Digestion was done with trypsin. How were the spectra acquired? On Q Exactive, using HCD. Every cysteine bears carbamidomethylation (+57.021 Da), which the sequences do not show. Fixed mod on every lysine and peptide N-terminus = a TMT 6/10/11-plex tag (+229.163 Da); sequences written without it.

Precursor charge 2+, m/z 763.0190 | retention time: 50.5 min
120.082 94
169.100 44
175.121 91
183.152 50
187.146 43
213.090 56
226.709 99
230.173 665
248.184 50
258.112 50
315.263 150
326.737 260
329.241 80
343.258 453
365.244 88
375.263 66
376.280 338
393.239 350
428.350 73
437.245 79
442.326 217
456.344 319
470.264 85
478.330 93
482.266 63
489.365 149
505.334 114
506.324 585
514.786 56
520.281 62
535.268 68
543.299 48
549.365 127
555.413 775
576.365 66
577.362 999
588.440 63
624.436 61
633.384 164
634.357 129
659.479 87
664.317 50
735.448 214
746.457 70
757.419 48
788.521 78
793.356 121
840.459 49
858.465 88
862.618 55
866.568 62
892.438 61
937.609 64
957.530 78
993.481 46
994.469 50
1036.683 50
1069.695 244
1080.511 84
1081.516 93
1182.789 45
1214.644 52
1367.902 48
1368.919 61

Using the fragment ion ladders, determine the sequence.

Since the precursor at m/z 763.0190 has charge 2+, its neutral mass is 1524.023 Da.

For the y series, read from the C-terminus and start from water plus a proton (19.018):
y1 376.280: +357.262 = K(+229.16)
y2 489.365: +113.085 = L/I
y3 588.440: +99.075 = V
y4 659.479: +71.039 = A
y5 788.521: +129.042 = E
y? 1069.695: +281.174 = an unread stretch
y? 1182.789: +113.094 = L/I
MH+ minus the last y ion: 342.24 = L/I with the terminal +229.16

b ladder (N-terminus first), start = proton (1.007):
b1 343.258: +342.251 = L/I with the terminal +229.16
b2 456.344: +113.086 = L/I
b4 624.436: +168.092 = tentatively A + P, order unknown
b6 866.568: +242.132 = tentatively E + L/I, order unknown
b7 937.609: +71.041 = A
b8 1036.683: +99.074 = V
How far from the last b ion to MH+ minus water? 470.34 = tentatively K(+229.16) + L/I, order unknown

b 624.436 plus y 788.521 differs from the neutral mass plus two protons by 113.08 = L/I

That gives LL[168.092]LEAVLK; these steps do not settle the rest. Any L could be I.

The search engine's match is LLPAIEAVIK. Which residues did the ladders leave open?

168.092: PA, 168.090 by calculation
Peptide mass: 1524.006 Da (calculated).

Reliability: 99%
Annotated peaks: 376.280 (y1) | 489.365 (y2) | 588.440 (y3) | 659.479 (y4) | 788.521 (y5) | 1069.695 (y8) | 1182.789 (y9) | 343.258 (b1) | 456.344 (b2) | 624.436 (b4) | 866.568 (b6) | 937.609 (b7) | 1036.683 (b8) | 315.263 (a1) | 428.350 (a2) | 482.266 (internal PAIEA) | 230.173 (whole tag)